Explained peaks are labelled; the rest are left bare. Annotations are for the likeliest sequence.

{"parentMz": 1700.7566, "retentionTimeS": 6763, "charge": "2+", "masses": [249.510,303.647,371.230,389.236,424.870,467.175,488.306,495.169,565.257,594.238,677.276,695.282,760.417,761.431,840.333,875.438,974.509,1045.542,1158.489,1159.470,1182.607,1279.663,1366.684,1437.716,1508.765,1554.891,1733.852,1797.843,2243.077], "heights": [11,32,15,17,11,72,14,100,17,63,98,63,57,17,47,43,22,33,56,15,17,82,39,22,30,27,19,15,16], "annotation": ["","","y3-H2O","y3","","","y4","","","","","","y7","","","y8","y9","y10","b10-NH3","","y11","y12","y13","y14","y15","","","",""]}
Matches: {"C[+57.0215]FGFVTYSNVEEADAAMAASPHAVDGNTVELK": "strong, 90%"}
Precursor mass error: -11.8 ppm
Bonds covered: 11 of 31
Stretches of unproven order: C1-M17, G26-T28, E30-K32

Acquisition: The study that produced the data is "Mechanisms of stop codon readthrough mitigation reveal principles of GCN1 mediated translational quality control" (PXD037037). The study's record names Caenorhabditis elegans and Homo sapiens. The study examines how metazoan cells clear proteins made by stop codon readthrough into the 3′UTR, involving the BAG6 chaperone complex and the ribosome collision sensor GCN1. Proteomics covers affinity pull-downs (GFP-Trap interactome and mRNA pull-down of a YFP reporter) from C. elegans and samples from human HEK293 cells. Cleaved with trypsin. Instrument = Q Exactive HF; fragmentation = HCD.